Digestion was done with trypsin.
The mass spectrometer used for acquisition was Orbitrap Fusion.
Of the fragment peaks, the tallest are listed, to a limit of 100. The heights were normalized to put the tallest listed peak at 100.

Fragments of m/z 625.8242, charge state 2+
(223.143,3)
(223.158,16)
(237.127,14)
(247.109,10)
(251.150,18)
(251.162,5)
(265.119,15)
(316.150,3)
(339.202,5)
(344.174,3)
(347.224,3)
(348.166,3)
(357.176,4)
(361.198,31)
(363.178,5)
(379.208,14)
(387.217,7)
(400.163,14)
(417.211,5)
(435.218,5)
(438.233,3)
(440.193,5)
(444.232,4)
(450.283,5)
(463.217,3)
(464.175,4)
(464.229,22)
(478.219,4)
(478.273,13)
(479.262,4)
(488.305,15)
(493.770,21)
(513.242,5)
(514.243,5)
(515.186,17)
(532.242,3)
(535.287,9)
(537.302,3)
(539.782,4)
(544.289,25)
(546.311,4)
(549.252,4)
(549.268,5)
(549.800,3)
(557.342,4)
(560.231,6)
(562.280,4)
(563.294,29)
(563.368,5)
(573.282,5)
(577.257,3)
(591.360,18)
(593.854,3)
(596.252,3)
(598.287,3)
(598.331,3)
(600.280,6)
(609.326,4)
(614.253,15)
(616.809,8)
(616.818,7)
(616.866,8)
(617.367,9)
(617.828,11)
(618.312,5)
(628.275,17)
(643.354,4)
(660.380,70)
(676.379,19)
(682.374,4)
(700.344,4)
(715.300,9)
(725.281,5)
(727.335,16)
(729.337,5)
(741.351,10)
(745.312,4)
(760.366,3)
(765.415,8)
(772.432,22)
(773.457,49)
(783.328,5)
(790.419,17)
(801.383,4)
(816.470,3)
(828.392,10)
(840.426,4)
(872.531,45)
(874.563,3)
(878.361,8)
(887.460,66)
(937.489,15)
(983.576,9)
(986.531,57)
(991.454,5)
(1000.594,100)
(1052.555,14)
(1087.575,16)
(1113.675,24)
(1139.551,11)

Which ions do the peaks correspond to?
488.305 y4 | 772.432 y6 | 887.460 y7 | 444.232 y7++ | 986.531 y8 | 493.770 y8++ | 1087.575 y9 | 544.289 y9++ | 265.119 b2 | 878.361 b7 | 991.454 b8 | 535.287 y9-H2O++ | 247.109 b2-H2O | 237.127 a2 | 616.818 p-H2O++ | 316.150 int TVD | 400.163 int DFH | 463.217 int TVDF | 479.262 int HDIL | 513.242 int FHDI | 515.186 int DFHD

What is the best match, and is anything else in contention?
YTVDFHDILK
Assignment confidence: very high, 99%
Likely co-fragmented peptide: HLQVLPQIFR/2 at m/z 625.87, with 251.150 b2 | 379.208 b3 | 478.273 b4 | 591.360 b5 | 660.380 y5 | 816.470 b7 | 872.531 y7 | 1000.594 y8 | 1113.675 y9